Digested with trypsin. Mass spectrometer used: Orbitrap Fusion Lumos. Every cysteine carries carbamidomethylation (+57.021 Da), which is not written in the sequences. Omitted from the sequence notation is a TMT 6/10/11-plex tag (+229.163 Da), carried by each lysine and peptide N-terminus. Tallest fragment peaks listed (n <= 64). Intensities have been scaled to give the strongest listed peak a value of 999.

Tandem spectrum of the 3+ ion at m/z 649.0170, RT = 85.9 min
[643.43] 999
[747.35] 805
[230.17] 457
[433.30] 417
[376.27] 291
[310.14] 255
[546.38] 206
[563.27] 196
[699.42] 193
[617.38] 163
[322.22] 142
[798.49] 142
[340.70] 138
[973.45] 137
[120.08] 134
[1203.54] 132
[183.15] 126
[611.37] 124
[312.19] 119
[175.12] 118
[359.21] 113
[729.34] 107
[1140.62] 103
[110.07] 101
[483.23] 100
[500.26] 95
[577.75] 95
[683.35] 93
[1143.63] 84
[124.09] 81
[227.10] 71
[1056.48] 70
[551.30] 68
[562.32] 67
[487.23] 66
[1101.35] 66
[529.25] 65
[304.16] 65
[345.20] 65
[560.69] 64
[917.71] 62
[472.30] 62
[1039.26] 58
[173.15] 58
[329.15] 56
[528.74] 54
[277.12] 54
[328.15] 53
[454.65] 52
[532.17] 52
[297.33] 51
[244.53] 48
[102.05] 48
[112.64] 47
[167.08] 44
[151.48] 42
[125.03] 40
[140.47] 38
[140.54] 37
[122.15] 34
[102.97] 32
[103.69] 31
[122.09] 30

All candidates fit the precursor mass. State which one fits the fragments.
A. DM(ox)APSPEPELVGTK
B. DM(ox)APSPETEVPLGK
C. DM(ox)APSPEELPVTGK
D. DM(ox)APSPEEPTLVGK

DM(ox)APSPETEVPLGK, option B. b and y ions matched: 5 for A, 10 for B, 6 for C and 6 for D.

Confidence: firm
Ion assignments: 102.05 immonium E, 227.10 internal-PE, 230.17 cleaved tag, 310.14 internal-PET-H2O, 322.22 y4 2+, 328.15 internal-PET, 345.20 b1, 376.27 y1, 433.30 y2, 546.38 y3, 563.27 b3, 643.43 y4, 683.35 b5-CH4SO, 729.34 b5-H2O, 747.35 b5, 973.45 b7, 1056.48 b8-H2O, 1203.54 b9